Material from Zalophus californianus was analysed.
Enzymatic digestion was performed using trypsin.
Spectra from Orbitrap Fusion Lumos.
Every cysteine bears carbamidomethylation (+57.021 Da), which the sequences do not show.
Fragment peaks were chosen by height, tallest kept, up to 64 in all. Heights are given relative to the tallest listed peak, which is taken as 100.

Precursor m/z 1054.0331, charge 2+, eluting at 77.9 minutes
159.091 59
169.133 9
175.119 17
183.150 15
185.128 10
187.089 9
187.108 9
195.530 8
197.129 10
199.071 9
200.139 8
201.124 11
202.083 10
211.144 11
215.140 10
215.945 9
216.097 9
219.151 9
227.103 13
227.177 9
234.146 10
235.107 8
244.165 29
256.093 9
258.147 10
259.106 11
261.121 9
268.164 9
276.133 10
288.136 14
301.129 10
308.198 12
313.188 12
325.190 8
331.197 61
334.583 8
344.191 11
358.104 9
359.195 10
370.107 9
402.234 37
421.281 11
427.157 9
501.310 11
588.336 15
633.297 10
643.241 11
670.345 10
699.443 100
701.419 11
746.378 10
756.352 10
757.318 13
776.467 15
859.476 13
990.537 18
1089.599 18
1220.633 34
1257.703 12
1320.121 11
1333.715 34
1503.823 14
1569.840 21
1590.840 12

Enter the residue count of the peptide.
It contains 20 residues.

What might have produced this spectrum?
DTWNSGIIMVMSALSVAPSK (confident, 99%)

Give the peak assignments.
Imm-W 159.091; internal AL 185.128; internal SV 187.108; b2-H2O 199.071; internal LS 201.124; internal NS 202.083; internal II 227.177; y2 234.146; internal VAP 268.164; internal TW 288.136; internal WN 301.129; y3-H2O 313.188; y3 331.197; internal SALS 359.195; y4 402.234; y5 501.310; y6 588.336; b6-H2O 643.241; y7 701.419; b7-NH3 757.318; y9 859.476; y10 990.537; y11 1089.599; y12 1220.633; y13 1333.715; y15 1503.823; y16 1590.840

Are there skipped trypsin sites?
Count: 0.

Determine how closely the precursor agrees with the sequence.
Calc. m/z 1054.0318, error +1.3 ppm.

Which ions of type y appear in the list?
y2, y3, y4, y5, y6, y7, y9, y10, y11, y12, y13, y15 and y16.

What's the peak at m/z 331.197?
Peak at m/z 331.197, assigned y3: the last 3 residues (PSK), charge 1+.